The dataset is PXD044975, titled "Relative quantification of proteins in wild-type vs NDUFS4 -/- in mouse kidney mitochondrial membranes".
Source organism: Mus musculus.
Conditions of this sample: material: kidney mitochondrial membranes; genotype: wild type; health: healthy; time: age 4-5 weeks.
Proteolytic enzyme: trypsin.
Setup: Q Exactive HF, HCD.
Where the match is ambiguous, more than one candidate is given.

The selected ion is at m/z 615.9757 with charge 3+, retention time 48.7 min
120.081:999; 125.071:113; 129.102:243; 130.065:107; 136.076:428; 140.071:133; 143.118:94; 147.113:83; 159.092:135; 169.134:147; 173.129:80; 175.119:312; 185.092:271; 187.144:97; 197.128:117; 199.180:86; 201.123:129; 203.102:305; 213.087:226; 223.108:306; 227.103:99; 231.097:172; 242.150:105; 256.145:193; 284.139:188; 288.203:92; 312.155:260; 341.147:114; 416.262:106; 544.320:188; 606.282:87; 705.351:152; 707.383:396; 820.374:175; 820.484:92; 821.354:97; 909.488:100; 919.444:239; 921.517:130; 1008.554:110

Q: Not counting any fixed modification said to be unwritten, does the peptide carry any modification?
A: None.

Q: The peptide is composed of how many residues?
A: 15 amino acid residues.

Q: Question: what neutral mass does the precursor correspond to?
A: The value is 1844.905 Da, the product of (m/z − 1.00728) and 3.

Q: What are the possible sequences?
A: TEPWPENATLYQQLR
Confidence: 99%

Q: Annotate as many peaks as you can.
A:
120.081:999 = none; 125.071:113 = none; 129.102:243 = none; 130.065:107 = none; 136.076:428 = immonium Y; 140.071:133 = none; 143.118:94 = none; 147.113:83 = none; 159.092:135 = immonium W; 169.134:147 = none; 173.129:80 = none; 175.119:312 = y1; 185.092:271 = none; 187.144:97 = none; 197.128:117 = none; 199.180:86 = none; 201.123:129 = none; 203.102:305 = a2; 213.087:226 = b2-H2O; 223.108:306 = none; 227.103:99 = none; 231.097:172 = b2; 242.150:105 = none; 256.145:193 = none; 284.139:188 = none; 288.203:92 = y2; 312.155:260 = none; 341.147:114 = int PEN; 416.262:106 = y3; 544.320:188 = y4; 606.282:87 = none; 705.351:152 = none; 707.383:396 = y5; 820.374:175 = none; 820.484:92 = none; 821.354:97 = none; 909.488:100 = none; 919.444:239 = none; 921.517:130 = y7; 1008.554:110 = none